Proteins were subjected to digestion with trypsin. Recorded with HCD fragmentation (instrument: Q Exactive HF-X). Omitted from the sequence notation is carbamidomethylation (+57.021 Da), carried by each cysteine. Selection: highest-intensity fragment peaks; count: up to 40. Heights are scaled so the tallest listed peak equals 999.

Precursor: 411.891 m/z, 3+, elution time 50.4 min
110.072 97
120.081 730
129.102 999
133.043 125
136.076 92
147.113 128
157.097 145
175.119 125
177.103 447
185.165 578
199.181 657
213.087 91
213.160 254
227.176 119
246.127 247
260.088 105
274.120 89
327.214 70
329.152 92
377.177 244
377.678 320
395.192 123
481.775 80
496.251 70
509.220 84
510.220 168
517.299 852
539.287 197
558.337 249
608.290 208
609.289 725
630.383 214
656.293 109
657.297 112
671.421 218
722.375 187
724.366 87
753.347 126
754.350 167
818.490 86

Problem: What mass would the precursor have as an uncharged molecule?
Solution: 1232.651 Da, where the mass equals 3 times (m/z − 1.00728).

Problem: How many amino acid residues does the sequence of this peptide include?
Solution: 12 residues in total.

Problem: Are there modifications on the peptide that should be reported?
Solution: None.

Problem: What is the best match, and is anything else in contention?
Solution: GVDGSFLARPSK [0.99]

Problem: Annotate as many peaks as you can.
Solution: F immonium = 120.081, a(2) = 129.102, y(1) = 147.113, b(2) = 157.097, int. DGS = 260.088, y(9)^2 = 481.775, y(10)^2 = 539.287, y(5) = 558.337, y(6) = 671.421, y(7) = 818.490

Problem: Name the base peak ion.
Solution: m/z 129.102 is identified as a(2), representing the first 2 residues (GV), charge 1+, minus CO.

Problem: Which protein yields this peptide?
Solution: Tyrosine-protein phosphatase non-receptor type 11 (Ptpn11, P35235), residues 24 to 35.

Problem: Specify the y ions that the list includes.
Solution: y1, y5, y6, y7, y9 and y10.

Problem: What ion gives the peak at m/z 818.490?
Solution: The peak at m/z 818.490 comes from y(7), that is, the last 7 residues (FLARPSK), charge 1+.